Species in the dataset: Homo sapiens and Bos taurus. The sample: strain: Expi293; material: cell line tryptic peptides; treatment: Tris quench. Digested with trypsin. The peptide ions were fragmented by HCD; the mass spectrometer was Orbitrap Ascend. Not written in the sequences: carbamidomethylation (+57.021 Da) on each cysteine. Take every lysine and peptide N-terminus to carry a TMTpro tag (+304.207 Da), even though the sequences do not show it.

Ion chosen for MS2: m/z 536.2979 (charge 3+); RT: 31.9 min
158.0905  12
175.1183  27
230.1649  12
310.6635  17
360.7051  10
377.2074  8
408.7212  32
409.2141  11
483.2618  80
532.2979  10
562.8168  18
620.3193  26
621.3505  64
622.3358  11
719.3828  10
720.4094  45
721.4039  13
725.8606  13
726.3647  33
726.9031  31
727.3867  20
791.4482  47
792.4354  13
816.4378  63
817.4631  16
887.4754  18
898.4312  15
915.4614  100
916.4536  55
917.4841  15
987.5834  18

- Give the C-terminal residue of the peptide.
  Residue: arginine (R).

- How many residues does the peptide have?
  The peptide has 13 residues.

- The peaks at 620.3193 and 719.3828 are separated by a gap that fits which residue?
  The interval measures 99.0635 and matches valine (V), residue mass 99.0684.

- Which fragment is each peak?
  175.1183  y1 +R
483.2618  y4 +PPN
620.3193  y5 +H
310.6635  y5++
719.3828  y6 +V
816.4378  y7 +P
408.7212  y7++
887.4754  y8 +A
621.3505  b4
720.4094  b5 +V
791.4482  b6 +A
562.8168  b9++ +PVH
158.0905  y1-NH3
532.2979  b3-H2O

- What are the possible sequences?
  - TGSAVAPVHPPNR | 0.99

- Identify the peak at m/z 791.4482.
  m/z 791.4482 corresponds to b6, i.e. the first 6 residues (TGSAVA), charge 1+.

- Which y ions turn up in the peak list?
  y1, y4, y5, y6, y7 and y8.

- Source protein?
  Proline-, glutamic acid- and leucine-rich protein 1 (PELP1, Q8IZL8, Homo sapiens), residues 49 to 61.

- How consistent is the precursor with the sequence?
  The deviation from the calculated m/z of 536.3043 is -12.0 ppm.